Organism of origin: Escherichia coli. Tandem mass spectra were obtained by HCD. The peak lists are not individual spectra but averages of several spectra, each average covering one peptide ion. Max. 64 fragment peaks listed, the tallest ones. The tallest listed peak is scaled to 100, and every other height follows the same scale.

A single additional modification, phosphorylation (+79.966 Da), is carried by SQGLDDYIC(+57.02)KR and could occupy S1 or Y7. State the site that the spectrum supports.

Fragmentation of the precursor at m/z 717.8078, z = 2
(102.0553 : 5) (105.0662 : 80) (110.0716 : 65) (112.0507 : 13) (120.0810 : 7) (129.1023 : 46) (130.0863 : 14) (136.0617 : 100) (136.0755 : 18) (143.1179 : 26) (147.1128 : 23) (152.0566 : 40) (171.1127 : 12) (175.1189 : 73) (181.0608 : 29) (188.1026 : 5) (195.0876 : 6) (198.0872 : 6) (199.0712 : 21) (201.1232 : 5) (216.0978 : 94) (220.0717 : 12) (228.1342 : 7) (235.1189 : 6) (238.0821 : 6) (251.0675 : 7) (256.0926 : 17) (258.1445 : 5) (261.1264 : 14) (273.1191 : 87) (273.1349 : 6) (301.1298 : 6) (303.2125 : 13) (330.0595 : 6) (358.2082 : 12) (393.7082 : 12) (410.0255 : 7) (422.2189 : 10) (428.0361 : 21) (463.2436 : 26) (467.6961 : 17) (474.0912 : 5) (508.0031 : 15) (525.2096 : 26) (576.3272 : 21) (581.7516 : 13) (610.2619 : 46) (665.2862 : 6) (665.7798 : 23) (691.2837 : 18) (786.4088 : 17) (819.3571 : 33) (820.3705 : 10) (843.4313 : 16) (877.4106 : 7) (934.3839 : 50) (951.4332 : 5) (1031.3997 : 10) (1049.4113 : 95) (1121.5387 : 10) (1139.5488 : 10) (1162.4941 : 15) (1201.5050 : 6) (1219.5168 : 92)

The site is Y7, and the peptide is written SQGLDDY(+79.97)IC(+57.02)KR. Y7 accounts for b2 at 216.0978, y7 at 1049.4113 and y9 at 1219.5168, which S1 cannot do.

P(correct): 99%
Marked peaks: imm. Y (136.0755) | internal GL-CO (143.1179) | internal GL (171.1127) | y1 (175.1189) | a2 (188.1026) | b2-H2O (198.0872) | b2-NH3 (199.0712) | b2 (216.0978) | b3-NH3 (256.0926) | b3 (273.1191) | y2 (303.2125) | y3 (463.2436) | y6^2+ (467.6961) | internal DDY(+79.97) (474.0912) | y7^2+ (525.2096) | y4 (576.3272) | y8^2+ (581.7516) | y9^2+ (610.2619) | y10-H2O^2+ (665.2862) | y10-NH3^2+ (665.7798) | y5 (819.3571) | y5 isotope (820.3705) | y6 (934.3839) | y7-H2O (1031.3997) | y7 (1049.4113) | y8 (1162.4941) | y9-H2O (1201.5050) | y9 (1219.5168)